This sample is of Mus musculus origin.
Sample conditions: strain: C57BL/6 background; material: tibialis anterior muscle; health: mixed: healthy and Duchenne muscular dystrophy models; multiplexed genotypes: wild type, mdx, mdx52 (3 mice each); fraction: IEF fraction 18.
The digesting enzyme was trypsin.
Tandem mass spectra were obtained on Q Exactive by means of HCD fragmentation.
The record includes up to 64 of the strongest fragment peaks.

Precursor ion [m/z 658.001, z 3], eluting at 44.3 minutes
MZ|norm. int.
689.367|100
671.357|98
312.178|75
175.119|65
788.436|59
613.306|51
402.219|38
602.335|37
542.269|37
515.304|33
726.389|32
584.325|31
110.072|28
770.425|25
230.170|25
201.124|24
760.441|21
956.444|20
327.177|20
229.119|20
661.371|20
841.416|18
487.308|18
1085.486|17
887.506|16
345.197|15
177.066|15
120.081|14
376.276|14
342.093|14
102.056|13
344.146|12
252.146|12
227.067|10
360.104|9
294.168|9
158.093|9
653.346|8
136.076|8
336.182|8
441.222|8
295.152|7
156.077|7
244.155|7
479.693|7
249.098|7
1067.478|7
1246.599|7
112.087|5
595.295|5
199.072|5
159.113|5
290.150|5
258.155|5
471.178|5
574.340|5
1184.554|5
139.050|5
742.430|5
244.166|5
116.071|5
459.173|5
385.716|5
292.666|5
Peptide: (tmt)-DGLSSVVEDDLATEHR
Match probability: 99%
Modifications: a TMT 6/10/11-plex tag on the N-terminus | Theoretical neutral mass: 1970.9748 Da | Explained intensity: 85% | Cleavages seen: 15 of 15 | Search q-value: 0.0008 | Taxon: Mus musculus | Stretches of unproven order: none
Ion assignments:
102.056  Imm-E
110.072  Imm-H
112.087  Imm-R-NH3
158.093  y1-NH3
175.119  y1
201.124  internal LS
229.119  internal VE
230.170  whole tag
294.168  y2-H2O
295.152  y2-NH3
312.178  y2
342.093  internal EDD-H2O
344.146  internal VED
345.197  b1
360.104  internal EDD
402.219  b2
441.222  y3
459.173  internal VEDD
487.308  a3
515.304  b3
542.269  y4
574.340  a4
584.325  b4-H2O
595.295  y5-H2O
602.335  b4
613.306  y5
661.371  a5
671.357  b5-H2O
689.367  b5
726.389  y6
760.441  a6
770.425  b6-H2O
788.436  b6
841.416  y7
887.506  b7
956.444  y8
1067.478  y9-H2O
1085.486  y9
1184.554  y10
1246.599  b10